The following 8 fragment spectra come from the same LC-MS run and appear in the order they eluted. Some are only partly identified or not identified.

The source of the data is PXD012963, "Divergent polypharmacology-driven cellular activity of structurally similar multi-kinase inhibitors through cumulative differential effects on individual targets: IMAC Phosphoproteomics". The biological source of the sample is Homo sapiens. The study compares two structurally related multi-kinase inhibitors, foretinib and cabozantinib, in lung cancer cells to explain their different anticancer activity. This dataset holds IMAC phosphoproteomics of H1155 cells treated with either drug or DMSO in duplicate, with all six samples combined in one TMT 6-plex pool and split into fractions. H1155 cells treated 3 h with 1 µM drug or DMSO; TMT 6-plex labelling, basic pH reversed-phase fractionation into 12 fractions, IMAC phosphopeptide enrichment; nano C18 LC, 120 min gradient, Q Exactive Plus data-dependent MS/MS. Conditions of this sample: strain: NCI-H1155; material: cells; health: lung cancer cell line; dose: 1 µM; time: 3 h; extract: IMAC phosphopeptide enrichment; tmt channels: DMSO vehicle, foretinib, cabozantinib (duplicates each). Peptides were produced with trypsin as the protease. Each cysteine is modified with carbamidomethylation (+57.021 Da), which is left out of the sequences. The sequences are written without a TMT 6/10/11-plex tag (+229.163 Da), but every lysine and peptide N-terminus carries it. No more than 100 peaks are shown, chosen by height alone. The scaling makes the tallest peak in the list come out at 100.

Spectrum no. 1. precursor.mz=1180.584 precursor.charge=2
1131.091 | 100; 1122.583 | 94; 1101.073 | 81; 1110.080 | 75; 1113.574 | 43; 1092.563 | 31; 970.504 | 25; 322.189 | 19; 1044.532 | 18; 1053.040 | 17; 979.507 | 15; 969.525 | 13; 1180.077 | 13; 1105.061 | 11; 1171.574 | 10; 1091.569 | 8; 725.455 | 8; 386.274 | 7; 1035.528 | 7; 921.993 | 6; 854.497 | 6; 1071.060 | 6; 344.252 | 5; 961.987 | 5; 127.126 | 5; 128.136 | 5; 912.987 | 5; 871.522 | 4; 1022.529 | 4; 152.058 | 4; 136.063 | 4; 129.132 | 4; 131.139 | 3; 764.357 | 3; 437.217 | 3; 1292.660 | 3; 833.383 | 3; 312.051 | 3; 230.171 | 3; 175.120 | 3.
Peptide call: RPLEEDFRRS[Phospho]PTEDFR via the M+1 peak
ID confidence: 0.98
PTMs: phosphorylation on S10 | Measured neutral mass: 2359.153 Da (M+1 peak)
Peak labels: 127.126 is reporter; 128.136 is reporter; 129.132 is reporter; 131.139 is reporter; 175.120 is y1; 230.171 is cleaved tag; 322.189 is y2; 386.274 is b1; 437.217 is y3; 725.455 is b4; 764.357 is y6; 833.383 is y7-98; 854.497 is b5; 912.987 is b13-98(2+); 969.525 is b6; 970.504 is b14-98(2+); 1131.091 is precursor-98(2+); 1171.574 is precursor-17(2+); 1180.077 is precursor(2+); 1292.660 is y10-98

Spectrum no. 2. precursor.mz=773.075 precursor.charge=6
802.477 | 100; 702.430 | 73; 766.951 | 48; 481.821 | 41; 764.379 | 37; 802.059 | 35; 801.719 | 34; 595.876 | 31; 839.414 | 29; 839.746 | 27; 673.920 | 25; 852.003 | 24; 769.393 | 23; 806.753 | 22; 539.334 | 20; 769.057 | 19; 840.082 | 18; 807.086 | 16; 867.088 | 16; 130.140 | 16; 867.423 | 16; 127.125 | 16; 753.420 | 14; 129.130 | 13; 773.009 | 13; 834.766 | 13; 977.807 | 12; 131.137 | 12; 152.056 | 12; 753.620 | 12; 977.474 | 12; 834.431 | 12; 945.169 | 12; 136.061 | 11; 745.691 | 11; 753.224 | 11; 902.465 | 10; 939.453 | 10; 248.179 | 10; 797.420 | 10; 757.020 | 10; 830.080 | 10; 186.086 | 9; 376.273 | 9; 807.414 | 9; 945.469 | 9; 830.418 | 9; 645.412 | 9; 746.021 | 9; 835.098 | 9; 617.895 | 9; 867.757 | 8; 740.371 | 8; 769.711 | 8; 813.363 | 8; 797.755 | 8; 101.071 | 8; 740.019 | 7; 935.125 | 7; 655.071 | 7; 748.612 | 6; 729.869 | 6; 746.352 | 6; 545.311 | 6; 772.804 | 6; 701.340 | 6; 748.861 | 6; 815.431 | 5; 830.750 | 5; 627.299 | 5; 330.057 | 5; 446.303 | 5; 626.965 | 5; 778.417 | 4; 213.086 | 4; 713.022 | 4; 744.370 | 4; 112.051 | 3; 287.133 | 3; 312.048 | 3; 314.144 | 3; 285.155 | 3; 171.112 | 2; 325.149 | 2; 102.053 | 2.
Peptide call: SLDGAAAVDSADRS[Phospho]PRPTSAPAITQGQVAEGGVLDASAKK via the M+1 peak
ID confidence: 0.55
Competing matches: SLDGAAAVDSADRSPRPTS[Phospho]APAITQGQVAEGGVLDASAKK via the M+1 peak [0.10]; SLDGAAAVDSADRS[Phospho]PRPTSAPAITQGQ[Deamidated]VAEGGVLDASAKK [0.10]; SLDGAAAVDSADRS[Phospho]PRPTSAPAITQ[Deamidated]GQVAEGGVLDASAKK [0.05]
Measured neutral mass: 4632.406 Da (M+1 peak)
Peak labels (best match): 101.071 is imm Q; 102.053 is imm E; 127.125 is reporter; 129.130 is reporter; 130.140 is reporter; 131.137 is reporter; 171.112 is int(AV); 186.086 is int(QG); 285.155 is int(GQV); 287.133 is int(TQG); 314.144 is int(QGQ); 376.273 is y1; 446.303 is y4(2+); 481.821 is y5(2+); 539.334 is y6(2+); 545.311 is b3; 595.876 is y7(2+); 626.965 is b16(3+); 627.299 is b16(3+) isotope; 645.412 is y8(2+); 673.920 is y9(2+); 702.430 is y10(2+); 729.869 is b13(2+); 745.691 is b20(3+); 746.021 is b20(3+) isotope; 746.352 is b20(3+) 2nd isotope; 764.379 is b14-98(2+); 766.951 is y11(2+); 801.719 is b22(3+); 802.059 is b22(3+) isotope; 802.477 is y12(2+); 813.363 is b14(2+); 839.414 is b23(3+); 839.746 is b23(3+) isotope; 840.082 is b23(3+) 2nd isotope; 852.003 is y13(2+); 977.474 is b27(3+); 977.807 is b27(3+) isotope

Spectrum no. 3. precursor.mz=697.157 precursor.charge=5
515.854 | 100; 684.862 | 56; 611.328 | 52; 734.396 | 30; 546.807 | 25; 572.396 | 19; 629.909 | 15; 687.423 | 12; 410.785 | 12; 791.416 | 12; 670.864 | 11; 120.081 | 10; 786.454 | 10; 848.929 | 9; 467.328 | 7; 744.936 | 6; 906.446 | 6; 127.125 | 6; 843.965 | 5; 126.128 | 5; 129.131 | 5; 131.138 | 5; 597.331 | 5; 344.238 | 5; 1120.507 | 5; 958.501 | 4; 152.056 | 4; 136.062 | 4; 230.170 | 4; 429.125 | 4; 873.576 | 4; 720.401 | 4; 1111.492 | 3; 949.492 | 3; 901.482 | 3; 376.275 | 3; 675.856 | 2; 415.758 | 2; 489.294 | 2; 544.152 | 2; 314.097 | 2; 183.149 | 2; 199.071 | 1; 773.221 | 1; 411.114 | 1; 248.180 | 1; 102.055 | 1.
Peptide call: KGGEFDEFVNDDT[Phospho]DDDLPISKK via the M+1 peak
ID confidence: 0.99
PTMs: phosphorylation on T13 | Measured neutral mass: 3480.749 Da (M+1 peak)
Peak labels: 102.055 is imm E; 120.081 is imm F; 126.128 is reporter; 127.125 is reporter; 129.131 is reporter; 131.138 is reporter; 230.170 is cleaved tag; 344.238 is y5(3+); 376.275 is y1; 410.785 is y3(2+); 415.758 is b4(2+); 467.328 is y4(2+); 489.294 is b5(2+); 515.854 is y5(2+); 546.807 is b6(2+); 572.396 is y6(2+); 611.328 is b7(2+); 629.909 is y7(2+); 675.856 is b8-18(2+); 684.862 is b8(2+); 687.423 is y8(2+); 734.396 is b9(2+); 744.936 is y9(2+); 786.454 is y10-98(2+); 791.416 is b10(2+); 843.965 is y11-98(2+); 848.929 is b11(2+); 901.482 is y12-98(2+); 906.446 is b12(2+); 958.501 is y13-98(2+); 1120.507 is b16-98(2+)

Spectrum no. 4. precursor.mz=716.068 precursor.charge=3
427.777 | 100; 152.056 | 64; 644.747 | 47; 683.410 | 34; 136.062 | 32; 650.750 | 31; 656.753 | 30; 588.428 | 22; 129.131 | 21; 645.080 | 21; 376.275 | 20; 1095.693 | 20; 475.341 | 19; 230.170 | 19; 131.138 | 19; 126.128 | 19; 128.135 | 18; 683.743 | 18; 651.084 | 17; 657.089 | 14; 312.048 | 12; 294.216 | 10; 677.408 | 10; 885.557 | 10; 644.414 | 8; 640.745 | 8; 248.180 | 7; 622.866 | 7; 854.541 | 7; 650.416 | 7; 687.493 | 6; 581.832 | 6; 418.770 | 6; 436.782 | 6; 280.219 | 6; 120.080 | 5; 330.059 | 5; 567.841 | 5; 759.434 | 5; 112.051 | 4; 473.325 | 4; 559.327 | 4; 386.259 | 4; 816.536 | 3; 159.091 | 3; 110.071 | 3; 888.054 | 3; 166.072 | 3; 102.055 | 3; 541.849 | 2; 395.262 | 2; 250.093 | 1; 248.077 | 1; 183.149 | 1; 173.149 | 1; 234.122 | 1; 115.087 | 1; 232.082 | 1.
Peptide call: KPST[Phospho]PLS[Phospho]EVIVK via the M+1 peak
ID confidence: 0.95
PTMs: phosphorylation on T4 and phosphorylation on S7 | Measured neutral mass: 2145.182 Da (M+1 peak)
Peak labels: 102.055 is imm E; 126.128 is reporter; 128.135 is reporter; 129.131 is reporter; 131.138 is reporter; 230.170 is cleaved tag; 294.216 is b1(2+); 376.275 is y1; 386.259 is b3(2+); 427.777 is b4-98(2+); 475.341 is y2; 581.832 is b6(2+); 588.428 is y3; 687.493 is y4; 816.536 is y5; 854.541 is b4-98; 885.557 is y6-98; 1095.693 is y8-98

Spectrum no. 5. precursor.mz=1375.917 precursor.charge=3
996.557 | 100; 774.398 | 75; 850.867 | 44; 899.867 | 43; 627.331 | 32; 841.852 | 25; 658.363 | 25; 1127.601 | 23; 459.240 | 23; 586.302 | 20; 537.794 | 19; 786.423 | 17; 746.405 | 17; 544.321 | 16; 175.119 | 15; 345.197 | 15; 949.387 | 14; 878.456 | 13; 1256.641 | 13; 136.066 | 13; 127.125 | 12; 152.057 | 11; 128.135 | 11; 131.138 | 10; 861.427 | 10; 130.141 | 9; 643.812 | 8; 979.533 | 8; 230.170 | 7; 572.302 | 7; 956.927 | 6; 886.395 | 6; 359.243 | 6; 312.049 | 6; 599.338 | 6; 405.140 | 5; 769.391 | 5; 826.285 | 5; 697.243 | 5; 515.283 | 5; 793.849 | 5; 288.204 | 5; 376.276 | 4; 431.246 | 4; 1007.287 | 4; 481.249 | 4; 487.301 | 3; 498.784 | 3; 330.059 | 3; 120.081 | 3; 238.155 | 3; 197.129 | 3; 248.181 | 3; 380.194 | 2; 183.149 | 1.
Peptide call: DNPAFSM[Oxidation]LNDS[Phospho]DDDVIYGS[Phospho]DYEEMPLQNGQAIR via the M+1 peak
ID confidence: 0.45
Competing matches: DNPAFSM[Oxidation]LNDS[Phospho]DDDVIYGSDY[Phospho]EEMPLQNGQAIR via the M+1 peak [0.10]; DNPAFSM[Oxidation]LNDS[Phospho]DDDVIY[Phospho]GSDYEEMPLQNGQAIR via the M+1 peak [0.10]; DNPAFSM[Oxidation]LNDSDDDVIYGS[Phospho]DY[Phospho]EEMPLQNGQAIR via the M+1 peak [0.05]
The peaks do not settle the modification site.
Measured neutral mass: 4124.729 Da (M+1 peak)
Peak labels (best match): 120.081 is imm F; 127.125 is reporter; 128.135 is reporter; 130.141 is reporter; 131.138 is reporter; 175.119 is y1; 230.170 is cleaved tag; 288.204 is y2; 345.197 is b1; 359.243 is y3; 431.246 is a2; 459.240 is b2; 487.301 is y4; 498.784 is y9(2+); 544.321 is y5; 599.338 is a4; 627.331 is b4; 658.363 is y6; 746.405 is a5; 769.391 is y7-17; 774.398 is b5; 786.423 is y7; 861.427 is b6; 979.533 is y9-17; 996.557 is y9; 1127.601 is y10; 1256.641 is y11

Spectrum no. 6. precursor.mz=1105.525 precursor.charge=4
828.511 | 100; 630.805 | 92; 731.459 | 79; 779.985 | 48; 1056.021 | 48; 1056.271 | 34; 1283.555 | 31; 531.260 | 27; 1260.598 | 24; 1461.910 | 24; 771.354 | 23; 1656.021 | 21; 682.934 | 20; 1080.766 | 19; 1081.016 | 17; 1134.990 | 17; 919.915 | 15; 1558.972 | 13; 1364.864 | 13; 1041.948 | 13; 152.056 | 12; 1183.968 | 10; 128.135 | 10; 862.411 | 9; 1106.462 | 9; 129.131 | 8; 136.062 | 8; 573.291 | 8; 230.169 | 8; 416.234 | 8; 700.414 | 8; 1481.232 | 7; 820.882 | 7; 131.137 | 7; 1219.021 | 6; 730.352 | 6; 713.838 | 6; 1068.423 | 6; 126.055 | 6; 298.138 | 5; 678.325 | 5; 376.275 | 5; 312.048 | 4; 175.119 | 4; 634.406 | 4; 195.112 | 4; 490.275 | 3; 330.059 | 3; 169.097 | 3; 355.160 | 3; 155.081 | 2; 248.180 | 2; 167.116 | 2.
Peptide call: ADDFPVRDDPS[Phospho]DVT[Phospho]DEDEGPAEPPPPPKLPLPAFR via the M+2 peak
ID confidence: 0.99
PTMs: phosphorylation on S11 and phosphorylation on T14 | Measured neutral mass: 4418.071 Da (M+2 peak)
Peak labels: 128.135 is reporter; 129.131 is reporter; 131.137 is reporter; 155.081 is int(GP); 167.116 is int(PP-28); 169.097 is int(PA); 175.119 is y1; 195.112 is int(PP); 230.169 is cleaved tag; 298.138 is int(PAE); 355.160 is int(EGPA); 416.234 is b2; 490.275 is y4; 531.260 is b3; 573.291 is b8(2+); 630.805 is b9(2+); 634.406 is y9(2+); 678.325 is b4; 682.934 is y10(2+); 700.414 is y6; 713.838 is b11-98(2+); 731.459 is y11(2+); 771.354 is b12-98(2+); 779.985 is y12(2+); 820.882 is b13-98(2+); 828.511 is y13(2+); 1183.968 is b19-98(2+); 1260.598 is b9; 1364.864 is y10; 1461.910 is y11; 1558.972 is y12; 1656.021 is y13

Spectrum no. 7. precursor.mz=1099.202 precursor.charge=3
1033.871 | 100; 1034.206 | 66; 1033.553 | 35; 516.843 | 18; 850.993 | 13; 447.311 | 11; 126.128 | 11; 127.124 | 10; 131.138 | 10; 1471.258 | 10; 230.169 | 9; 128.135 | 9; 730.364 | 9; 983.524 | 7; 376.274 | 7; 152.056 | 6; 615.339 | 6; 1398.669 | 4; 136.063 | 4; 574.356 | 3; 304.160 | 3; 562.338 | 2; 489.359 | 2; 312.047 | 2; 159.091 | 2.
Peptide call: RNDDIS[Phospho]ELEDLS[Phospho]ELEDLKDAK via the M+1 peak
ID confidence: 0.90
PTMs: phosphorylation on S6 and phosphorylation on S12 | Measured neutral mass: 3294.584 Da (M+1 peak)
Peak labels: 126.128 is reporter; 127.124 is reporter; 128.135 is reporter; 131.138 is reporter; 230.169 is cleaved tag; 376.274 is y1; 447.311 is y2; 516.843 is y5(2+); 562.338 is y3; 574.356 is y6(2+); 615.339 is b3; 730.364 is b4; 850.993 is y11-98(2+); 1398.669 is b10-98

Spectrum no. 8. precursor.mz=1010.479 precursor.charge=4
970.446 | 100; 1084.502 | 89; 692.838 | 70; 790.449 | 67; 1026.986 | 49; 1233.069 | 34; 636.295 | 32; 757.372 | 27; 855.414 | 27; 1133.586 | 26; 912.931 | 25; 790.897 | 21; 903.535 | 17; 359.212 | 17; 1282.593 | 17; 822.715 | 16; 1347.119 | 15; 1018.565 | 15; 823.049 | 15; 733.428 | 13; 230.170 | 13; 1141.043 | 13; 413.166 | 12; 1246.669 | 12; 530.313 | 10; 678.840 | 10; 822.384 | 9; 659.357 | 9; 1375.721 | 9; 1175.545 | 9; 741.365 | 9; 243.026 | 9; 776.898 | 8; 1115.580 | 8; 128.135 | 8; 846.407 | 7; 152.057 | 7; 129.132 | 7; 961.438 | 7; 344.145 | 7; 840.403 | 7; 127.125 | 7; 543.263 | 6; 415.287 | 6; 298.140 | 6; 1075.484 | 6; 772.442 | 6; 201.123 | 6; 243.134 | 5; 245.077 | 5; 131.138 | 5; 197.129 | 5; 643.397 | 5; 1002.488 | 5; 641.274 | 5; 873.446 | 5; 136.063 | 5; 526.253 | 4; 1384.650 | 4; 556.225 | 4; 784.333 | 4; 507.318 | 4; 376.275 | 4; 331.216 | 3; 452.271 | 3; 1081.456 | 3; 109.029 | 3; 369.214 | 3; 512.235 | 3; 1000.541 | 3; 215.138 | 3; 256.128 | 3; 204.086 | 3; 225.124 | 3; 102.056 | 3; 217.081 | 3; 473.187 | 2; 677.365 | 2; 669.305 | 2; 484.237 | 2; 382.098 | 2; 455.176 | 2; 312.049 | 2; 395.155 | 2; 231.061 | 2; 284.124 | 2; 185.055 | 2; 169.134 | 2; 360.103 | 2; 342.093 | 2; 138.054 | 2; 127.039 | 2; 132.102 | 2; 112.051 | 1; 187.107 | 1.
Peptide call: EPWDGRDGELPVEDDIDLS[Phospho]DVELDDLGKDEL via the M+2 peak
ID confidence: 0.99
PTMs: phosphorylation on S19 | Measured neutral mass: 4037.887 Da (M+2 peak)
Peak labels: 102.056 is imm E; 127.125 is reporter; 128.135 is reporter; 129.132 is reporter; 131.138 is reporter; 132.102 is y1; 169.134 is int(PV-28); 197.129 is int(PV); 217.081 is int(ED-28); 230.170 is cleaved tag; 231.061 is int(DD); 243.134 is y2-18; 245.077 is int(ED); 331.216 is a1; 342.093 is int(EDD-18); 344.145 is int(VED); 359.212 is b1; 360.103 is int(EDD); 382.098 is int(S[Phospho]DV); 415.287 is int(GK); 452.271 is y6(2+); 473.187 is int(EDDI); 530.313 is int(GKD); 543.263 is b7(2+); 556.225 is int(PVEDD); 636.295 is b9(2+); 643.397 is int(DLGK); 659.357 is int(GKDE); 669.305 is int(PVEDDI); 692.838 is b10(2+); 733.428 is y4; 741.365 is b11(2+); 757.372 is b4; 772.442 is y5-18; 790.449 is y5; 790.897 is b12(2+); 846.407 is b13-18(2+); 855.414 is b13(2+); 903.535 is y6; 912.931 is b14(2+); 961.438 is b15-18(2+); 970.446 is b15(2+); 1000.541 is y7-18; 1018.565 is y7; 1026.986 is b16(2+); 1084.502 is b17(2+); 1115.580 is y8-18; 1133.586 is y8; 1141.043 is b18(2+); 1175.545 is b19-98(2+); 1233.069 is b20-98(2+); 1246.669 is y9; 1282.593 is b21-98(2+); 1347.119 is b22-98(2+); 1375.721 is y10